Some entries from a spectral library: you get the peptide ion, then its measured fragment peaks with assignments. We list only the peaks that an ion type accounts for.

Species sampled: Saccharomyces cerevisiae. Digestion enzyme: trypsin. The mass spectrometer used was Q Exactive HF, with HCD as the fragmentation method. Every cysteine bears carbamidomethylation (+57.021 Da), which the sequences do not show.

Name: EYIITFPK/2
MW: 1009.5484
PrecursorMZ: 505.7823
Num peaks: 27
120.081 29 Imm-F
129.102 16 y1-18
130.086 7 y1-17
136.076 35 Imm-Y
147.113 16 y1
197.129 4 int IT-18
199.181 11 int II-28
215.139 6 int IT
217.133 3 int FP-28
221.128 4 int TF-28
226.155 16 y2-18
227.176 6 int II
244.166 100 y2
245.129 3 int FP
249.125 6 int TF
265.119 43 a2
275.103 7 b2-18
293.113 13 b2
294.183 3 y5-18^2
310.213 7 int IIT-18
328.223 6 int IIT
388.187 7 b3-18
391.234 26 y3
492.282 35 y4
587.357 5 y5-18
605.366 43 y5
718.452 23 y6
P(correct): 0.99